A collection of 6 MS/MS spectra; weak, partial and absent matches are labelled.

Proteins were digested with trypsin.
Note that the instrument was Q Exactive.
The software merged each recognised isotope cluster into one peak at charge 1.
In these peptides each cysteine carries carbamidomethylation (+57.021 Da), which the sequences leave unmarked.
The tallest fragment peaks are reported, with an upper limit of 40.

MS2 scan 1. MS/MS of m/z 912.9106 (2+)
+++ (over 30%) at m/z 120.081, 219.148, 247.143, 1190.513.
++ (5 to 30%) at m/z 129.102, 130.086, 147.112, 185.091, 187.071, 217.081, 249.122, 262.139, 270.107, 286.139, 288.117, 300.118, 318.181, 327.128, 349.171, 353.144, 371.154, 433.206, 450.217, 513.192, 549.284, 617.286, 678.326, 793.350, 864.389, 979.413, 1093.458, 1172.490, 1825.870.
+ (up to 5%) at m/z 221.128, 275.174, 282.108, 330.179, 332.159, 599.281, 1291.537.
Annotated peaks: nothing assigned
Matches: no reliable match

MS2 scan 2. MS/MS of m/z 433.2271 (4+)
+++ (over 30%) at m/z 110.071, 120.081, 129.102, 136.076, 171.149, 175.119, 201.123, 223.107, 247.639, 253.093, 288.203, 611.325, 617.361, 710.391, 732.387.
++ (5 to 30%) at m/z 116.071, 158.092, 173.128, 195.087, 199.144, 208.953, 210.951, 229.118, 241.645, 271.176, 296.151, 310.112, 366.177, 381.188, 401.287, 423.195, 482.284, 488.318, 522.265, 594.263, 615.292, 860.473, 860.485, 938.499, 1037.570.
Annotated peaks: nothing assigned
Matches: no confident match

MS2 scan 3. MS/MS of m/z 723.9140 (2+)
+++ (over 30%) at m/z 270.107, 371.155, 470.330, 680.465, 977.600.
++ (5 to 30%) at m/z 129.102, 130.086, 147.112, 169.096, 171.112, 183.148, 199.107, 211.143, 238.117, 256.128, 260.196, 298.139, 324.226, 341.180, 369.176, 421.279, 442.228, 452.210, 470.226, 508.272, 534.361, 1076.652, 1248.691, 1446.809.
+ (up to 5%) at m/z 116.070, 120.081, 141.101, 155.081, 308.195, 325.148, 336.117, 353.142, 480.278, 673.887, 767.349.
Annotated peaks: nothing assigned
Matches: no confident match

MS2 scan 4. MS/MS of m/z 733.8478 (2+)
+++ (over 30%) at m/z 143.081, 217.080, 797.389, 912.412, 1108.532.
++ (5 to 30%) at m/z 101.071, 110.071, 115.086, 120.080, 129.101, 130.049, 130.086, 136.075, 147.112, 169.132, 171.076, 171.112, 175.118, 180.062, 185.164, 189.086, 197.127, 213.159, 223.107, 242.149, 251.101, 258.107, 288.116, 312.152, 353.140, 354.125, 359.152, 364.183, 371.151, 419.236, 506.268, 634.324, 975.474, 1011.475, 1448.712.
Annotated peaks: nothing assigned
Matches: no peptide assigned

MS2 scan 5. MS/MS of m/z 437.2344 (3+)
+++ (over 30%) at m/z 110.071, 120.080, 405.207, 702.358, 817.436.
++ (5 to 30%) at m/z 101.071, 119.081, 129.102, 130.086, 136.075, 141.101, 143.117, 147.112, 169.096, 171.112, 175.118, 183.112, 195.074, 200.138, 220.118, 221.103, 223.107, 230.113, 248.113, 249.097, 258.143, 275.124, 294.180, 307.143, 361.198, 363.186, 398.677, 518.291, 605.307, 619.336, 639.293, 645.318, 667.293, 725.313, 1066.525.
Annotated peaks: {"101.071": "imm Q", "110.071": "imm H", "175.118": "y(1)", "200.138": "a(2)", "405.207": "y(3)", "518.291": "y(4)", "619.336": "y(5)", "817.436": "y(7)"}
Matches:
* NLQHPTTITER (prob. 90%)
Matched intensity: 29%
Order taken from the database: N1-H4, P5-T6, T9-E10

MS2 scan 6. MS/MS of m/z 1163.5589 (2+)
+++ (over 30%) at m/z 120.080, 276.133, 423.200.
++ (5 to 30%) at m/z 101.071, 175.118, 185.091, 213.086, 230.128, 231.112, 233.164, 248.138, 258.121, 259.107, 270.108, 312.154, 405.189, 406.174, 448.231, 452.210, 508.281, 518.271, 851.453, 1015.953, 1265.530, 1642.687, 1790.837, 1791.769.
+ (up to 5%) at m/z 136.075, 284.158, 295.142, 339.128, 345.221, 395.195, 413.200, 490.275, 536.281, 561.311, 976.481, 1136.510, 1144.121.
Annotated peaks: nothing assigned
Matches: no confident match